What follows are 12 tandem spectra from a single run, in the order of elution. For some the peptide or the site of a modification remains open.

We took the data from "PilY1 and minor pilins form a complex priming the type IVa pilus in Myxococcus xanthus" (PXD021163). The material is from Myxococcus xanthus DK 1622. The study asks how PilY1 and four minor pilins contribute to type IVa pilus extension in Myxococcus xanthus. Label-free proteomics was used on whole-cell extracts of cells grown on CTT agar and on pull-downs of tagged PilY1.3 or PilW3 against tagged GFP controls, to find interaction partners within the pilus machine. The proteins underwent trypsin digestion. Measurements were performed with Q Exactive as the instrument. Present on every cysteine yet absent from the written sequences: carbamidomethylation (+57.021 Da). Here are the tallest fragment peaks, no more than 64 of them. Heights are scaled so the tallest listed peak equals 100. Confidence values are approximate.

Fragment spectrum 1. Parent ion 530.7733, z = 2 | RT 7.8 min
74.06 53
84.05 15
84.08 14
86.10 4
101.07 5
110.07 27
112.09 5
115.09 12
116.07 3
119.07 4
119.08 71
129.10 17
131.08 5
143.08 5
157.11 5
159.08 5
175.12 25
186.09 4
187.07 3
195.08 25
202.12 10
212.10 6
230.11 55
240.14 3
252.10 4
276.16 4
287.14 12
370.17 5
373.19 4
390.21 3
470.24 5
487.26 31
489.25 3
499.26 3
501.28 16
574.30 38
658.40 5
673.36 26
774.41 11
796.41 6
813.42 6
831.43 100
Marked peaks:
* 831.43 = y9
* 230.11 = b2
* 74.06 = a1
* 574.30 = y6
* 487.26 = y5
* 673.36 = y7
* 175.12 = y1
* 84.05 = Q-NH3 immonium
* 287.14 = b3
* 774.41 = y8
* 202.12 = a2
* 813.42 = y9-H2O
* 212.10 = b2-H2O
* 159.08 = internal GT
* 101.07 = Q immonium
* 370.17 = b4-H2O
* 112.09 = R-NH3 immonium
* 157.11 = y1-H2O
* 470.24 = y5-NH3
* 131.08 = internal GT-CO
* 373.19 = y4-NH3
* 186.09 = internal QG
* 390.21 = y4
Peptide matches:
1. TQGTVSPSGAR: firm, 99%
Molecular formula: C42H73N15O17
Cleavages seen: 7 of 10
Source protein: Efflux transporter, RND family, MFP subunit (MXAN_2968, Q1D846)
Order not shown by the fragments: T1-Q2, S8-A10

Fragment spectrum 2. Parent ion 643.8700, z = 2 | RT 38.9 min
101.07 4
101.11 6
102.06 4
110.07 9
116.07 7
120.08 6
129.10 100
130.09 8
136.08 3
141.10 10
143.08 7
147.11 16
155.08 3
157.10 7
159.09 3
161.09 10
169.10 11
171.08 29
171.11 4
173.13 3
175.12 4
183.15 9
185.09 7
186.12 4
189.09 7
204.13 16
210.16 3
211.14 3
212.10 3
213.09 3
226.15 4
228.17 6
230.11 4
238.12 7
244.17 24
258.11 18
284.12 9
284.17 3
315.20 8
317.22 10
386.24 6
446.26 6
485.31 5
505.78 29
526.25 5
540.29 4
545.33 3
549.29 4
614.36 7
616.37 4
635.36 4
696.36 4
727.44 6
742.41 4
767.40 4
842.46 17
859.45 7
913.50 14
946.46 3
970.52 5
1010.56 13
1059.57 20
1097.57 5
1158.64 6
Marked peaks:
* 129.10 = y1-H2O
* 1059.57 = y10
* 204.13 = y2
* 147.11 = y1
* 317.22 = y3
* 315.20 = b3
* 130.09 = y1-NH3
* 859.45 = y8
* 1158.64 = y11
* 101.11 = a1
* 446.26 = y4
* 228.17 = b2
* 970.52 = b9
* 742.41 = b7
* 635.36 = precursor-NH3++
* 102.06 = E immonium
* 616.37 = y6
* 186.12 = y2-H2O
* 545.33 = y5
* 210.16 = b2-H2O
* 211.14 = b2-NH3
Peptide matches:
1. KVSINEAVELGK: firm, 99%
Molecular formula: C56H99N15O19
Cleavages seen: 10 of 11
Source protein: Transcription antitermination protein NusB (nusB, Q1D350)
Order not shown by the fragments: N5-E6

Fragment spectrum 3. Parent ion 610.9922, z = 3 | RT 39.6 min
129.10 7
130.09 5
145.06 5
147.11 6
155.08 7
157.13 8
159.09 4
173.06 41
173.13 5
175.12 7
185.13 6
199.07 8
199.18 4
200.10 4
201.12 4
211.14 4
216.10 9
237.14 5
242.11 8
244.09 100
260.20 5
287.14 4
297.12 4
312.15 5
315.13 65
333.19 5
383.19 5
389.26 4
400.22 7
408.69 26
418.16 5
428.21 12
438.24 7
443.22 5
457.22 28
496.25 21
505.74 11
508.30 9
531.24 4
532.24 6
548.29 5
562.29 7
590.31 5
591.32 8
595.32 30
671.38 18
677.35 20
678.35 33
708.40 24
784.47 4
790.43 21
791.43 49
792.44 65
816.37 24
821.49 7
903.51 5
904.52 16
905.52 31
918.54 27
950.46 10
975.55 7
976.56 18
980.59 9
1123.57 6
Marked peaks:
* 595.32 = y5
* 457.22 = b10++
* 918.54 = y8
* 408.69 = b9++
* 708.40 = y6
* 816.37 = b9
* 496.25 = y4
* 505.74 = b11++
* 508.30 = y9++
* 175.12 = y1
* 562.29 = b12++
* 821.49 = y7
* 1123.57 = b12
* 237.14 = b2
* 333.19 = y3
Peptide matches:
1. VHEAHGAGGPPLIVYTGR: firm, 99%
Molecular formula: C82H127N25O23
Cleavages seen: 9 of 17
Source protein: histidine kinase (MXAN_0712, Q1DEE3)
Order not shown by the fragments: V1-H2, E3-G9, T16-G17

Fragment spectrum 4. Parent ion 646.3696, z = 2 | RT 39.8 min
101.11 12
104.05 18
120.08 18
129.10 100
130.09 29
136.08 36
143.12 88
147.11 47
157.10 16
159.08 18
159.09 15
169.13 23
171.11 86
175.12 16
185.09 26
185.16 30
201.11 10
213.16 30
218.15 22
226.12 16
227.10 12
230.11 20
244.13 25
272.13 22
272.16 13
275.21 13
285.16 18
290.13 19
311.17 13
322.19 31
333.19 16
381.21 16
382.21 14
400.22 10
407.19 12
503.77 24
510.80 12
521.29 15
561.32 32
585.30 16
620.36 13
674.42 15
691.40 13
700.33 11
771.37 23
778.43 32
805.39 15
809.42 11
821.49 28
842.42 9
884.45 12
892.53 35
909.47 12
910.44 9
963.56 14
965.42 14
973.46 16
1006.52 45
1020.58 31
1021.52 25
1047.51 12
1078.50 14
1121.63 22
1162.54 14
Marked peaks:
* 129.10 = y1-H2O
* 143.12 = a2
* 171.11 = b2
* 147.11 = y1
* 892.53 = y8
* 561.32 = y11++
* 1020.58 = y10
* 130.09 = y1-NH3
* 821.49 = y7
* 1121.63 = y11
* 230.11 = internal TGA
* 120.08 = F immonium
* 674.42 = y6
* 963.56 = y9
* 382.21 = b5-H2O
* 275.21 = y2
* 311.17 = b4-H2O
* 272.16 = b3
* 101.11 = K immonium
* 510.80 = y10++
* 400.22 = b5
Peptide matches:
1. GLTGAAFNTALKK: firm, 99%
Molecular formula: C58H98N16O17
Cleavages seen: 8 of 12
Source protein: Dipeptidyl-peptidase (MXAN_0870, Q1DDZ2)
Order not shown by the fragments: G1-L2, N8-L11
Probably co-isolated: VANPMSAVTSSVK (2+), giving b3 285.16, y5 521.29, y6 620.36, y7 691.40, y8 778.43, y9 909.47, y10 1006.52

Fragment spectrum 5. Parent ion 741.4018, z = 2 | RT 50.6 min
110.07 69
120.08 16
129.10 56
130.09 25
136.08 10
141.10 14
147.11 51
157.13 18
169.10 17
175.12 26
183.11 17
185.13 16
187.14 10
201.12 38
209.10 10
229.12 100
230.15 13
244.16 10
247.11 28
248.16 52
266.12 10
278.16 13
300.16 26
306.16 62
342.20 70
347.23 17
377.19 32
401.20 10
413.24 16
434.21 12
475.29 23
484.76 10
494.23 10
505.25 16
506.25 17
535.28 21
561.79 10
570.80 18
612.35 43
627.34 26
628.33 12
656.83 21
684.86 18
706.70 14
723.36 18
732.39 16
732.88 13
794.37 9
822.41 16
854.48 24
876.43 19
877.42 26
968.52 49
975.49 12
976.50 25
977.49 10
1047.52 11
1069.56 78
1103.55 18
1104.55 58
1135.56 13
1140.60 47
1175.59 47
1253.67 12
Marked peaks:
* 229.12 = b2
* 1069.56 = y9
* 342.20 = b3
* 110.07 = H immonium
* 129.10 = y1-H2O
* 248.16 = y2
* 147.11 = y1
* 968.52 = y8
* 1140.60 = y10
* 612.35 = y5
* 201.12 = a2
* 300.16 = internal DLA
* 627.34 = y11++
* 130.09 = y1-NH3
* 854.48 = y7
* 475.29 = y4
* 535.28 = y9++
* 570.80 = y10++
* 157.13 = internal LA-CO
* 684.86 = y12++
* 347.23 = y3
* 413.24 = b4
* 185.13 = internal LA
* 732.39 = precursor-H2O++
* 732.88 = precursor-NH3++
* 230.15 = y2-H2O
* 628.33 = b6
* 266.12 = internal HQ
* 494.23 = internal NIEH
* 484.76 = y8++
* 561.79 = y10-H2O++
* 401.20 = internal DLAT
Peptide matches:
1. LDLATNIEHQVTK: firm, 99%
Molecular formula: C64H108N18O22
Cleavages seen: 11 of 12
Source protein: Dipeptidyl peptidase IV (dpp4, Q1DEY9)
Order not shown by the fragments: I7-E8

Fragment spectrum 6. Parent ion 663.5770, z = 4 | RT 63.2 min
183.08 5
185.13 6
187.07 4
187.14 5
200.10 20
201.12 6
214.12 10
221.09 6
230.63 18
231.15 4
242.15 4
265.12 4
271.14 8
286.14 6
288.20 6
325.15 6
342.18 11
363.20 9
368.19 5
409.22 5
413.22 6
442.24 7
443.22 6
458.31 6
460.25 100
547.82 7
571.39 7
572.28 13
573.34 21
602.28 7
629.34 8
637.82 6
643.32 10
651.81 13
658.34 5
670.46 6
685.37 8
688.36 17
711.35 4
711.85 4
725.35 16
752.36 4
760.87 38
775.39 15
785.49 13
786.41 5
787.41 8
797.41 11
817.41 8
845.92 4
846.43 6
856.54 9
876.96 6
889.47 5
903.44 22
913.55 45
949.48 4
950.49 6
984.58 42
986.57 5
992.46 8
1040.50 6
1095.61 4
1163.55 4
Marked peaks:
* 460.25 = y4
* 760.87 = b13++
* 903.44 = b16++
* 230.63 = y4++
* 688.36 = y6
* 725.35 = b12++
* 775.39 = y7
* 651.81 = b11++
* 643.32 = b5
* 363.20 = y3
* 992.46 = b8
* 817.41 = b14++
* 442.24 = y4-H2O
* 602.28 = b10++
* 846.43 = y8
* 185.13 = internal AL
* 286.14 = internal LGD
* 443.22 = y4-NH3
* 845.92 = b15++
* 187.07 = internal DA
* 242.15 = internal LQ
* 265.12 = b2
* 752.36 = b13-NH3++
Peptide matches:
1. YTLQHPDHPNVFALGDASDLPTSR: firm, 99%
Molecular formula: C117H175N33O38
Cleavages seen: 14 of 23
Source protein: FAD/NAD(P)-binding domain-containing protein (MXAN_0181, Q1DFV9)
Order not shown by the fragments: Y1-T2, L3-H5, P6-H8, P9-N10, D19-L20, T22-R24
Probably co-isolated: AAAQAGADVIAVIR (2+), giving b3 214.12, y2 288.20, b4 342.18, b5 413.22, y4 458.31, y5 571.39, y6 670.46, y7 785.49, y9 913.55, y10 984.58

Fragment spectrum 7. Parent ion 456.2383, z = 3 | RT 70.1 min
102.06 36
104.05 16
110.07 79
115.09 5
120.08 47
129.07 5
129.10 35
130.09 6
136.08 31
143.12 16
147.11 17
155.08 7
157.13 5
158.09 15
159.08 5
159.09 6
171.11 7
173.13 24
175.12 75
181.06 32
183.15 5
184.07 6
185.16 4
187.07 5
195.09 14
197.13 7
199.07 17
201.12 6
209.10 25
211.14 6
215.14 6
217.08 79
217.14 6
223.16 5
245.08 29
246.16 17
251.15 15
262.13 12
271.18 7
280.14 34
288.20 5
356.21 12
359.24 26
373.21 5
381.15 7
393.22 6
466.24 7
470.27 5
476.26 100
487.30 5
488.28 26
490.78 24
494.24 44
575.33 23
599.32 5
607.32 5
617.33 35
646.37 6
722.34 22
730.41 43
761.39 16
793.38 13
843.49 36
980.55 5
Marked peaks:
* 110.07 = H immonium
* 217.08 = a2
* 175.12 = y1
* 730.41 = y6
* 843.49 = y7
* 102.06 = E immonium
* 617.33 = y5
* 280.14 = internal AAH
* 245.08 = b2
* 488.28 = y4
* 359.24 = y3
* 490.78 = y8++
* 246.16 = y2
* 158.09 = y1-NH3
* 393.22 = internal AAHL
* 980.55 = y8
* 599.32 = y5-H2O
* 470.27 = y4-H2O
Peptide matches:
1. DEAAHLLEEIAR: firm, 99%
Molecular formula: C58H95N17O21
Cleavages seen: 9 of 11
Source protein: ATPase, AAA family (MXAN_3361, Q1D715)
Order not shown by the fragments: D1-E2
Probably co-isolated: GHADLIDAVGMLR (3+), giving b2 195.09, y2 288.20, b4 381.15, y4 476.26, b5 494.24, y5 575.33, b6 607.32, y6 646.37, b7 722.34, b8 793.38

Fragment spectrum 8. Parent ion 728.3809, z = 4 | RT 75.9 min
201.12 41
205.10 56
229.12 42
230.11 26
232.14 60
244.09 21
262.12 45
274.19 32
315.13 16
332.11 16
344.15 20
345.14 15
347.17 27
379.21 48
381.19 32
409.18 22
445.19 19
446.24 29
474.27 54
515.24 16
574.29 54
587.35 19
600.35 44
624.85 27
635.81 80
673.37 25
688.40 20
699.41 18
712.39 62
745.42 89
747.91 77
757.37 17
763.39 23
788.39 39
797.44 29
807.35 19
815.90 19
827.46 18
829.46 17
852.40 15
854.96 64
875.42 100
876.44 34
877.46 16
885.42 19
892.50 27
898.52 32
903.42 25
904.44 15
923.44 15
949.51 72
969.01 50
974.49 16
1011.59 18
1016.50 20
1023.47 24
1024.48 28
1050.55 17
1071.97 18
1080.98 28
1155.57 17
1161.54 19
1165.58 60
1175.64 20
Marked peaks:
* 875.42 = y8
* 747.91 = b14++
* 854.96 = b16++
* 712.39 = b13++
* 232.14 = y2
* 474.27 = b9++
* 574.29 = y5
* 969.01 = b18++
* 788.39 = y7
* 797.44 = b15++
* 446.24 = y4
* 1024.48 = y19-NH3++
* 347.17 = y3
* 673.37 = y6
* 344.15 = internal DLD
* 829.46 = b8-NH3
* 974.49 = y9
Peptide matches:
1. VSAVRPVHTLTFDAVDLDVSDVQVDGR: firm, 99%
Molecular formula: C126H204N36O43
Cleavages seen: 13 of 26
Source protein: Aminopeptidase N (MXAN_0644, Q1DEL1)
Order not shown by the fragments: V1-T9, L10-D13, L17-D18, G26-R27

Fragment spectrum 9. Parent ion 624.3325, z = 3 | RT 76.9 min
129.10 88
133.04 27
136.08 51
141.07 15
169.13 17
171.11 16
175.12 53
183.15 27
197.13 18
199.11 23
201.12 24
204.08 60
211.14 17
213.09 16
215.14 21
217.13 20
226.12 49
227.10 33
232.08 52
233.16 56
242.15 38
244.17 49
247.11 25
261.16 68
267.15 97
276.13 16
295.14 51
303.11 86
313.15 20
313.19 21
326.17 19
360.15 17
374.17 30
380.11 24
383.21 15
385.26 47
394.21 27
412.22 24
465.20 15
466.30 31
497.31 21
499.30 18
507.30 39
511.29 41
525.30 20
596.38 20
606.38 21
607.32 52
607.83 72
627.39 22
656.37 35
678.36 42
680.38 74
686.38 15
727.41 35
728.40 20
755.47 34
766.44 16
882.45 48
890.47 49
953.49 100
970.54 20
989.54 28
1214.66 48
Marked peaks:
* 303.11 = b3
* 607.83 = y11++
* 204.08 = a2
* 175.12 = y1
* 232.08 = b2
* 1214.66 = y11
* 242.15 = internal ALG
* 133.04 = a1
* 313.19 = internal AALG
* 728.40 = y14++
* 970.54 = y9
* 499.30 = y5
* 360.15 = internal PFD
Peptide matches:
1. CAALGALPFDLDKGPVAR: good, 90%
Molecular formula: C83H135N23O24S
Cleavages seen: 7 of 17
Source protein: Non-ribosomal peptide synthetase/polyketide synthase (MXAN_3779, Q1D5W2)
Order not shown by the fragments: C1-A2, G5-L7, P8-F9, D10-K13, G14-A17

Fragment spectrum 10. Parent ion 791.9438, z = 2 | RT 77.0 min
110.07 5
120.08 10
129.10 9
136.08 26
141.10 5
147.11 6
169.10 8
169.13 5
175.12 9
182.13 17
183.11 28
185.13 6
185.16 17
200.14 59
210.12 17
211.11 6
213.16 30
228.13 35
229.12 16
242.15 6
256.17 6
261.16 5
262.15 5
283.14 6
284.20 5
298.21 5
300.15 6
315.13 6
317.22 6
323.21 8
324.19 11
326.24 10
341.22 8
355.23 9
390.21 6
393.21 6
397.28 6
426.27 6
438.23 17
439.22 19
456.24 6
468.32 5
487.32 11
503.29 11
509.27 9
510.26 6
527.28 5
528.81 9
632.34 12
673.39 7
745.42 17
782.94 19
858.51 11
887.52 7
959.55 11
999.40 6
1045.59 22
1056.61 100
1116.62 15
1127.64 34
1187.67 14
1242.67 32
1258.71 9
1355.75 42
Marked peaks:
* 1056.61 = y9
* 200.14 = a2
* 1355.75 = y12
* 228.13 = b2
* 1127.64 = y10
* 1242.67 = y11
* 439.22 = b4-NH3
* 782.94 = precursor-H2O++
* 210.12 = b2-H2O
* 745.42 = y6
* 438.23 = b4-H2O
* 229.12 = internal LD
* 632.34 = y5
* 503.29 = y4
* 324.19 = b3-NH3
* 959.55 = y8
* 858.51 = y7
* 509.27 = b5-H2O
* 175.12 = y1
* 528.81 = y9++
* 341.22 = b3
* 323.21 = b3-H2O
* 169.10 = internal AP
* 300.15 = internal LDA
* 456.24 = b4
* 242.15 = internal LQ
* 390.21 = y3
* 510.26 = b5-NH3
* 211.11 = b2-NH3
* 262.15 = y2
* 141.10 = internal AP-CO
* 527.28 = b5
Peptide matches:
1. QVLDAPTLLELQSR: firm, 99%
Molecular formula: C69H119N19O23
Cleavages seen: 12 of 13
Source protein: ATPase, AAA family (MXAN_4678, Q1D3C9)
Order not shown by the fragments: Q1-V2
Probably co-isolated: VLLAAAGTTIADGIAVK (2+), giving y1 147.11, b2 213.16, y3 317.22, b3 326.24, b4 397.28, y5 487.32, y7 673.39, y9 887.52, y11 1045.59, y12 1116.62, y13 1187.67

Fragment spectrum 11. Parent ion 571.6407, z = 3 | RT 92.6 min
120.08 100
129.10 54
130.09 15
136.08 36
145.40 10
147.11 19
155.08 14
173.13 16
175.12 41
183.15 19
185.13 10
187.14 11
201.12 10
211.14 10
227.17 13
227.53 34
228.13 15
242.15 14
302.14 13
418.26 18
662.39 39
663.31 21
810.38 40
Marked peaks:
* 120.08 = F immonium
* 129.10 = y1-H2O
* 810.38 = b7
* 662.39 = y6
* 136.08 = Y immonium
* 663.31 = b6
* 147.11 = y1
* 418.26 = y4
* 130.09 = y1-NH3
* 242.15 = internal IQ
* 201.12 = y4-NH3++
* 185.13 = internal AI
Peptide matches:
1. KEGYQGFIQMLSAIK: good, 90%
Molecular formula: C78H125N19O22S
Cleavages seen: 5 of 14
Source protein: Protein translocase subunit SecA (secA, Q1D1H8)
Order not shown by the fragments: K1-G6, I8-Q9, M10-L11, S12-I14

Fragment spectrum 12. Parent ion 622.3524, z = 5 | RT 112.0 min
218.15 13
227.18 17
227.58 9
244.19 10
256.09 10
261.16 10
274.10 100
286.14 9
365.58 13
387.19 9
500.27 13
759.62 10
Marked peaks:
* 274.10 = b3
* 227.18 = internal LL
* 500.27 = b5
* 218.15 = y2
* 256.09 = b3-H2O
* 261.16 = internal LF
* 286.14 = internal GDL
* 387.19 = b4
Peptide matches:
1. TGDLLLFQFGKEALVHTVMANLRVHVAK: tentative, 60%
2. anything else: tentative, 40%